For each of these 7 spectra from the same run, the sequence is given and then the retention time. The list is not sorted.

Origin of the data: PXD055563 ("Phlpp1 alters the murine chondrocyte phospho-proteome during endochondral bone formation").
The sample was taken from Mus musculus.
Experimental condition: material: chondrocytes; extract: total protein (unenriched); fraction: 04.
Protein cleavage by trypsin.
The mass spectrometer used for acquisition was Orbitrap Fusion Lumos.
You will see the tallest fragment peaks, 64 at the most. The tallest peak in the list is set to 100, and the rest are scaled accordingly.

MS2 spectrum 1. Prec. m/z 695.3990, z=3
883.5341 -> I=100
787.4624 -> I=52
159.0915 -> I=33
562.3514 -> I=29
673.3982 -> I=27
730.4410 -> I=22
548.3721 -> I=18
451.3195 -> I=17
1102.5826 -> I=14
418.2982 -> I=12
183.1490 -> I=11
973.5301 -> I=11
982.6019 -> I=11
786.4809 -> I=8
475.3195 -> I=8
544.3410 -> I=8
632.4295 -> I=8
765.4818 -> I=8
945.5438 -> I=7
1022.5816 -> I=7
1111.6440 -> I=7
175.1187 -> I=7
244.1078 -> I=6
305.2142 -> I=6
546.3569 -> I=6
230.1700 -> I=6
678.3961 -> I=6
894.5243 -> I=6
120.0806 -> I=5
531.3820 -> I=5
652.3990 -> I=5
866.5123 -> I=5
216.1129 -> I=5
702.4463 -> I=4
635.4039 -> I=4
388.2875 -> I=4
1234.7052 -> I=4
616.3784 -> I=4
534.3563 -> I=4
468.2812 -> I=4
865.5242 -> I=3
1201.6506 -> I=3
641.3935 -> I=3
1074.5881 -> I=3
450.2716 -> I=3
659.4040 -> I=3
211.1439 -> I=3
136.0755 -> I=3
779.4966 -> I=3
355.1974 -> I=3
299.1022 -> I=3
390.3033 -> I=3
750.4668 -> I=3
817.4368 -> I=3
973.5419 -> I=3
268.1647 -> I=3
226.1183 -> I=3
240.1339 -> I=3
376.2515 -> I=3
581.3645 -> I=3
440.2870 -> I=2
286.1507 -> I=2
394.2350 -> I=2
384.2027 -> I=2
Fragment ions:
- y1 +R, 175.1187
- y5, 616.3784
- y6 +G, 673.3982
- y7 +I, 786.4809
- y8 +P, 883.5341
- y9 +V, 982.6019
- y10 +E, 1111.6440
- b1 +[TMTpro]-L, 418.2982
- b2 +G, 475.3195
- b3 +S, 562.3514
- b4 +P, 659.4040
- b5 +A, 730.4410
- b6 +G, 787.4624
- b7 +W, 973.5419
- b8 +E, 1102.5826
- b9 +V, 1201.6506
- y2-NH3, 286.1507
- y8-H2O, 865.5242
- y8-NH3, 866.5123
- b3-H2O, 544.3410
- b4-H2O, 641.3935
- a1, 390.3033
- a3, 534.3563
- a5, 702.4463
- a7, 945.5438
- a8, 1074.5881
- int PI-CO, 183.1490
- int PI, 211.1439
- int GW-CO, 216.1129
- int PAG, 226.1183
- int GW, 244.1078
- int PIG, 268.1647
- int PIGS, 355.1974
- int PIGSL, 468.2812
- int PIGSLI, 581.3645
- immonium W, 159.0915
- whole tag, 305.2142
Best match: [TMTpro]-LGSPAGWEVPIGSLIQR
P(correct): 99%
Close rivals: -
RT (min): 115.9

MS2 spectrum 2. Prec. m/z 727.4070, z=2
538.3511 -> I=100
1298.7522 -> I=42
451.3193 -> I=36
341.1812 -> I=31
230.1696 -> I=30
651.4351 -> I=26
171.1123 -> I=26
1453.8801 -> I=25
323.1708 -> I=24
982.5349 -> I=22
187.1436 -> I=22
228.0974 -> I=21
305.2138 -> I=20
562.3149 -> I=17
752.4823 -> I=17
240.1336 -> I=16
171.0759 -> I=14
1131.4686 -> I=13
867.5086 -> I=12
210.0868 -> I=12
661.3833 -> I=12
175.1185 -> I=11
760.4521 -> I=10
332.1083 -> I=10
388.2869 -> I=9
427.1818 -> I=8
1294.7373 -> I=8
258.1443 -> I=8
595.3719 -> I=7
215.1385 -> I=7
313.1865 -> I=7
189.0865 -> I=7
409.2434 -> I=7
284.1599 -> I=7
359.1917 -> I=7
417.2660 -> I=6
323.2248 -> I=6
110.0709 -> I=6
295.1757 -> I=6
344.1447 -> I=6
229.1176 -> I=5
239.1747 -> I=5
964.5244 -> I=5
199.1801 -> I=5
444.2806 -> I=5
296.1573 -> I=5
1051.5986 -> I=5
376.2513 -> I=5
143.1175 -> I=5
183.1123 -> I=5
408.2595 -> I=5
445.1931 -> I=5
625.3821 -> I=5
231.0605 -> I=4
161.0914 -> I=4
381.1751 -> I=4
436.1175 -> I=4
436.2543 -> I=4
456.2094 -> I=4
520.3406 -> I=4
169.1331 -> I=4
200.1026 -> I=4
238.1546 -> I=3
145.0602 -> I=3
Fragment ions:
- y1 +K[TMTpro], 451.3193
- y2 +S, 538.3511
- y3 +I, 651.4351
- y4 +T, 752.4823
- y5 +D, 867.5086
- y6 +D, 982.5349
- b2 +IG, 171.1123
- b3 +S, 258.1443
- b4 +T, 359.1917
- y2-H2O, 520.3406
- y6-H2O, 964.5244
- b3-H2O, 240.1336
- b4-H2O, 341.1812
- a2, 143.1175
- int DDT, 332.1083
- int IDD, 344.1447
- int TIDD, 445.1931
- whole tag, 305.2138
Best match: IGSTIDDTISK[TMTpro]
P(correct): 99%
Close rivals: -
RT (min): 60.0

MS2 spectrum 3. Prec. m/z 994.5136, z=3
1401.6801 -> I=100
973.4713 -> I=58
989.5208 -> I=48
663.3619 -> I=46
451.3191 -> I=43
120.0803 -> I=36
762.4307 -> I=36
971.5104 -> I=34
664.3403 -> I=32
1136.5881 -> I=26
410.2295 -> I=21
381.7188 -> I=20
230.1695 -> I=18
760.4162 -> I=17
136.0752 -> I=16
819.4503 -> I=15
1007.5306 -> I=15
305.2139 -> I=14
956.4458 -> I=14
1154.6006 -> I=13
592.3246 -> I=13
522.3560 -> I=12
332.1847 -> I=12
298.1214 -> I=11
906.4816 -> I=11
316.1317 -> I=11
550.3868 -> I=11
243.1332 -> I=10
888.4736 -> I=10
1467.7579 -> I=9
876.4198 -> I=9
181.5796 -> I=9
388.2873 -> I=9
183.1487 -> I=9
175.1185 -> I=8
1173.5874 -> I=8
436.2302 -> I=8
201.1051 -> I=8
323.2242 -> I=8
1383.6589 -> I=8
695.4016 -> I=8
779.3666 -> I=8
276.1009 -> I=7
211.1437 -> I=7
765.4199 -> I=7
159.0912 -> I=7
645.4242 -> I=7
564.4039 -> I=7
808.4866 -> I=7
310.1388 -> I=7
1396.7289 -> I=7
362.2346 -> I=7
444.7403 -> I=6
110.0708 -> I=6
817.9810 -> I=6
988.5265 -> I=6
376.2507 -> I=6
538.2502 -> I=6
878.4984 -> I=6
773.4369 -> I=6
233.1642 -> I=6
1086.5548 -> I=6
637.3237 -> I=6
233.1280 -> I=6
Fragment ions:
- y1 +R, 175.1185
- y3 +FN, 436.2302
- y5 +VE, 664.3403
- y6 +D, 779.3666
- y7 +P, 876.4198
- y8 +P, 973.4713
- y9 +L, 1086.5548
- y10 +S, 1173.5874
- y12 +PM, 1401.6801
- b1 +[TMTpro]-G, 362.2346
- b3 +TE, 592.3246
- b4 +A, 663.3619
- b5 +V, 762.4307
- b6 +G, 819.4503
- b7 +S, 906.4816
- b8 +T, 1007.5306
- b9 +F, 1154.6006
- b11 +LE, 1396.7289
- b12 +A, 1467.7579
- y8-NH3, 956.4458
- y12-H2O, 1383.6589
- b7-H2O, 888.4736
- b8-H2O, 989.5208
- b9-H2O, 1136.5881
- int IP-CO, 183.1487
- int IP, 211.1437
- int LE, 243.1332
- int PMS-H2O, 298.1214
- int PPD, 310.1388
- int PMS, 316.1317
- int PPDVE, 538.2502
- immonium F, 120.0803
- whole tag, 305.2139
Best match: [TMTpro]-GTEAVGSTFLEAIPMSLPPDVEFNR
P(correct): 99%
Close rivals: -
RT (min): 124.7

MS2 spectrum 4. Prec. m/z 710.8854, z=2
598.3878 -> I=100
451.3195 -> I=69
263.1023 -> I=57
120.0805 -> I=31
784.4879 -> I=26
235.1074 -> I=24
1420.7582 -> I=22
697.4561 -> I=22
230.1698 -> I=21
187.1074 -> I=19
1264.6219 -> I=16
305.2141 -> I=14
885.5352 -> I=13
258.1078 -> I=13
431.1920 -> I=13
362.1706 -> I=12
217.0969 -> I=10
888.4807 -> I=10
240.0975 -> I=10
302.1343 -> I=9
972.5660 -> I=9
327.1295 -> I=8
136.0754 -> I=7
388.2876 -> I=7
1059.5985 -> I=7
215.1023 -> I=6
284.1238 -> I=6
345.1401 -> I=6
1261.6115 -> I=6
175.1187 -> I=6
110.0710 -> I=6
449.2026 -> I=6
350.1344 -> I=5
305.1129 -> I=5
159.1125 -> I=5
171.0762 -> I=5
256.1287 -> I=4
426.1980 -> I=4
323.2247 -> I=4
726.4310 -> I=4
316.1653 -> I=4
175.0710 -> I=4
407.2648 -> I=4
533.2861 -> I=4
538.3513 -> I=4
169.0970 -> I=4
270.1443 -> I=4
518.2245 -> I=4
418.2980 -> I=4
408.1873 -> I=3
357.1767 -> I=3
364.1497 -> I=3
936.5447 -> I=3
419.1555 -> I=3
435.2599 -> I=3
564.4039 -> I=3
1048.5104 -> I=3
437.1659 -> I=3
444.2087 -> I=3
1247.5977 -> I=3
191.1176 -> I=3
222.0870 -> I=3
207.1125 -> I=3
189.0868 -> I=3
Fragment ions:
- y1 +K[TMTpro], 451.3195
- y2 +F, 598.3878
- y3 +V, 697.4561
- y4 +S, 784.4879
- y5 +T, 885.5352
- y6 +S, 972.5660
- y7 +S, 1059.5985
- b2 +FD, 263.1023
- b3 +V, 362.1706
- b4 +S, 449.2026
- b4-H2O, 431.1920
- b5-H2O, 518.2245
- a2, 235.1074
- p, 1420.7582
- int VS-CO, 159.1125
- int VS-H2O, 169.0970
- int ST-H2O, 171.0762
- int SS, 175.0710
- int VS, 187.1074
- int ST, 189.0868
- int DV, 215.1023
- int DVS-H2O, 284.1238
- int DVS, 302.1343
- immonium F, 120.0805
- whole tag, 305.2141
Best match: FDVSSTSVFK[TMTpro]
P(correct): 99%
Close rivals: -
RT (min): 80.2

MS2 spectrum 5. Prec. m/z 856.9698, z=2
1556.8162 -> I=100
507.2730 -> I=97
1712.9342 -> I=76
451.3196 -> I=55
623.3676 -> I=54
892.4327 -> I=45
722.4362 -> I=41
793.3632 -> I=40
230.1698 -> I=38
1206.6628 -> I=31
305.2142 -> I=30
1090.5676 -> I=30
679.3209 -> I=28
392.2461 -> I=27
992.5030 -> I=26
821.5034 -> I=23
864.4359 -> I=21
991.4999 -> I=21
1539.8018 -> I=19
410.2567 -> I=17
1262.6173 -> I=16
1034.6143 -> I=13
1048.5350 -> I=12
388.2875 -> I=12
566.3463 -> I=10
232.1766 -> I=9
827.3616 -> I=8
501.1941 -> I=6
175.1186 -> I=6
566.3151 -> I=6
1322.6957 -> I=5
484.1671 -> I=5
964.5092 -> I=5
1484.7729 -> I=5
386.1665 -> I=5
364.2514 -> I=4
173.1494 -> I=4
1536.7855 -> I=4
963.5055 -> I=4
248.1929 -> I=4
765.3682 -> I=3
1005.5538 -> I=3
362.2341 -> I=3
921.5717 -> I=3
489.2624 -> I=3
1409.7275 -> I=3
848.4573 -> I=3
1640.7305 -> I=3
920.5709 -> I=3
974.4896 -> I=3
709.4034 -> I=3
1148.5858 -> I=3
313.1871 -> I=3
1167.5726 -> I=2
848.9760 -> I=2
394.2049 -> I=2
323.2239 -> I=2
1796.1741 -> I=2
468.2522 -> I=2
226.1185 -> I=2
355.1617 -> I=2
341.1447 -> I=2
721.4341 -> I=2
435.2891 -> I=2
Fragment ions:
- y1 +K[TMTpro], 451.3196
- y2 +D, 566.3463
- y3 +G, 623.3676
- y4 +V, 722.4362
- y5 +V, 821.5034
- y6 +V, 920.5709
- y7 +N, 1034.6143
- y9 +GD, 1206.6628
- b1 +[TMTpro]-S, 392.2461
- b2 +N[Deamidated], 507.2730
- b4 +GD, 679.3209
- b5 +N, 793.3632
- b6 +V, 892.4327
- b7 +V, 991.4999
- b8 +V, 1090.5676
- b10 +GD, 1262.6173
- y8-H2O 2+, 566.3151
- b2-H2O, 489.2624
- a1, 364.2514
- a5, 765.3682
- a6, 864.4359
- a7, 963.5055
- p-NH3 2+, 848.4573
- p, 1712.9342
- int NVV, 313.1871
- int GDNV, 386.1665
- whole tag, 305.2142
- y6 isotope, 921.5717
- b7 isotope, 992.5030
Best match: [TMTpro]-SN[Deamidated]GDNVVVGDK[TMTpro]
P(correct): 99%
Close rivals: -
RT (min): 57.9

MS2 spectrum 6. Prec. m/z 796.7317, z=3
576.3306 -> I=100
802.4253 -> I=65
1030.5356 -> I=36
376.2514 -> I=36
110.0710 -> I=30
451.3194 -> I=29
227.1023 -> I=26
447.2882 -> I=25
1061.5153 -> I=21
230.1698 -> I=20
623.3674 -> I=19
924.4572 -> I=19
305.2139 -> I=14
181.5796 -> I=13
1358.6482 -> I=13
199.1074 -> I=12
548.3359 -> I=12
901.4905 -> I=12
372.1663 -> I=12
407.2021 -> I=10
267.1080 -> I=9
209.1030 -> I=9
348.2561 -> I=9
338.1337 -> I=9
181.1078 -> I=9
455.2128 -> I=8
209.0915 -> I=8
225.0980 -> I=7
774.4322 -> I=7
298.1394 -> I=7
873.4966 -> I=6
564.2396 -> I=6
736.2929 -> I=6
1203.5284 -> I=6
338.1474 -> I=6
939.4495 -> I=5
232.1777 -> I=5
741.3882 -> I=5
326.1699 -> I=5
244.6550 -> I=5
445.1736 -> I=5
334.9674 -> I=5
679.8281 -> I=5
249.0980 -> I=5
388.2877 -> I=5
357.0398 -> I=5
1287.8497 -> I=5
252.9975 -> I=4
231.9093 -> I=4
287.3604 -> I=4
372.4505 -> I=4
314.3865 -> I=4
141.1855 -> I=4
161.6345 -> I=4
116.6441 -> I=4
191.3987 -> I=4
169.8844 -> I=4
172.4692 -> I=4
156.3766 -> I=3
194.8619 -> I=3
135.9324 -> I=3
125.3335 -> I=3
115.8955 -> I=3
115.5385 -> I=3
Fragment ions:
- y1 +K[TMTpro], 451.3194
- y3 +GD, 623.3674
- y6 +EGD, 924.4572
- y7 +H, 1061.5153
- y10 +PEA, 1358.6482
- y10 2+, 679.8281
- b1 +[TMTpro]-A, 376.2514
- b2 +A, 447.2882
- b3 +E, 576.3306
- b5 +PE, 802.4253
- b6 +V, 901.4905
- b7 +E, 1030.5356
- a1, 348.2561
- a3, 548.3359
- a5, 774.4322
- a6, 873.4966
- int AH-CO, 181.1078
- int EP-CO, 199.1074
- int EP-H2O, 209.0915
- int AH, 209.1030
- int EP, 227.1023
- int HE-H2O, 249.0980
- int HE, 267.1080
- int AEP, 298.1394
- int PEV, 326.1699
- int EAH, 338.1474
- int EPEV, 455.2128
- int PEAHE, 564.2396
- immonium H, 110.0710
- whole tag, 305.2139
Best match: [TMTpro]-AAEPEVEPEAHEGDGDK[TMTpro]
P(correct): 99%
Close rivals: -
RT (min): 47.7

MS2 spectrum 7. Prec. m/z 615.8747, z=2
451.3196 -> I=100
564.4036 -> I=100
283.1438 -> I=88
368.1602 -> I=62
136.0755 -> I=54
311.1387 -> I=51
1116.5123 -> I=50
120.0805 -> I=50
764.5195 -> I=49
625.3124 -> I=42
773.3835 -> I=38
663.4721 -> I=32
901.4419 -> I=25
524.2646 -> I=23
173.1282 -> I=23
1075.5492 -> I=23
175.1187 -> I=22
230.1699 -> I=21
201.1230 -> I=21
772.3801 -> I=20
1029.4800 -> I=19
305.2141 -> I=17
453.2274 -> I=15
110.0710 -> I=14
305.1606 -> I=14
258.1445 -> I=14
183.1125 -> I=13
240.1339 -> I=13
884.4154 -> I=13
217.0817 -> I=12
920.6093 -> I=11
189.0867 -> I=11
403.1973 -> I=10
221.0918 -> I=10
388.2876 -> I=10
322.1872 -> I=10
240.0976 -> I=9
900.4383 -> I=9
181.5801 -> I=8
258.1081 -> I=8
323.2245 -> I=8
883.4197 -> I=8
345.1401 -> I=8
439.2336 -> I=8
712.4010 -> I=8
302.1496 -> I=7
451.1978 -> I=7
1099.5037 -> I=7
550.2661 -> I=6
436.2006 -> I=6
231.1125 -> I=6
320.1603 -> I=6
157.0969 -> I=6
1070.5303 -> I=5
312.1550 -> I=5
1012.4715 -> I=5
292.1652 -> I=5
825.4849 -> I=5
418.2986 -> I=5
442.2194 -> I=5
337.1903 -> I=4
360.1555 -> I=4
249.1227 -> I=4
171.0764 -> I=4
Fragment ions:
- y1 +K[TMTpro], 451.3196
- y2 +L, 564.4036
- y3 +V, 663.4721
- y4 +T, 764.5195
- y6 +GV, 920.6093
- b2 +FY, 311.1387
- b3 +G, 368.1602
- b5-H2O, 550.2661
- a2, 283.1438
- int GV, 157.0969
- int VT-CO, 173.1282
- int VT-H2O, 183.1125
- int VT, 201.1230
- int YG, 221.0918
- int GVT-H2O, 240.1339
- int GVT, 258.1445
- int YGV, 320.1603
- immonium F, 120.0805
- immonium Y, 136.0755
- whole tag, 305.2141
Best match: FYGVTVLK[TMTpro]
P(correct): 99%
Close rivals: -
RT (min): 84.0